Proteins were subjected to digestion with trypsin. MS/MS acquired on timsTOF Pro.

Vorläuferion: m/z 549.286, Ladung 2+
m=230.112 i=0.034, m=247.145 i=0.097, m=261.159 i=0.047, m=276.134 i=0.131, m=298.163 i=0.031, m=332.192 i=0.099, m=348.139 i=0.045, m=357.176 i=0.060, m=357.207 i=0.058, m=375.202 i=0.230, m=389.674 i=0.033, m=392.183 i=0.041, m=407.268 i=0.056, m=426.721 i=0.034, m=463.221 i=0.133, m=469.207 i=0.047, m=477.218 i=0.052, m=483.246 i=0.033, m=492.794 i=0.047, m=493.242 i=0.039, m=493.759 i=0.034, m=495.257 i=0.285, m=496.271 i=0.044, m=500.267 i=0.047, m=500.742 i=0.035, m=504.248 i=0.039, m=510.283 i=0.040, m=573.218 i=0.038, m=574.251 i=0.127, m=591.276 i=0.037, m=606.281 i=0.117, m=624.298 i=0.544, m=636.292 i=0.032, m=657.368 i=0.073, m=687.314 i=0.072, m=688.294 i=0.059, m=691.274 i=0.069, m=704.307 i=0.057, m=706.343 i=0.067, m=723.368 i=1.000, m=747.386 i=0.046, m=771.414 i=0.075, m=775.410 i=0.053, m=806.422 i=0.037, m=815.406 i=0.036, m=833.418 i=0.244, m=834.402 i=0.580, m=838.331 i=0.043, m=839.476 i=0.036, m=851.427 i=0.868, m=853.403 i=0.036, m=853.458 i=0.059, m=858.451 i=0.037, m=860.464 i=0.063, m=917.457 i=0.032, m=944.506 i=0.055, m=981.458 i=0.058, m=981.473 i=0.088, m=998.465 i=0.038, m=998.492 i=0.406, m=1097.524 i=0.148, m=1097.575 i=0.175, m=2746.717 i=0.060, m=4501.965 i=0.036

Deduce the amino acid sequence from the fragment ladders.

For precursor m/z 549.286 and charge 2+: neutral mass 1096.557 Da.

y series (read from the C-terminus; start 19.018, water plus a proton):
y2 261.159: +242.141 = possibly E + L/I, or K + N
y3 332.192: +71.033 = A
y4 495.257: +163.065 = Y
y5 624.298: +129.041 = E
y6 723.368: +99.070 = V
y7 851.427: +128.059 = Q
y8 998.492: +147.065 = F
From the final y ion to the full peptide (MH+): 99.07 = V

Reading from the N-terminal end, the b series starts at a proton (1.007):
b2 247.145: +246.138 = possibly F + V
b3 375.202: +128.057 = Q

So far the sequence reads VFQVEYA<242.141>, with masses in place of the unread parts.

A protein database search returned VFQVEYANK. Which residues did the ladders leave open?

- NK: calculated 242.138, observed 242.141
Calculated mass 1096.555 Da; observed 1096.557 Da.

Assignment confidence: confident
Peak assignments:
247.145	b2
261.159	y2
276.134	int FQ
332.192	y3
357.176	int QVE
375.202	b3
392.183	int VEY
463.221	int VEYA
495.257	y4
504.248	int FQVE
606.281	y5-H2O
624.298	y5
706.343	y6-NH3
723.368	y6
833.418	y7-H2O
834.402	y7-NH3
851.427	y7
981.473	y8-NH3
998.492	y8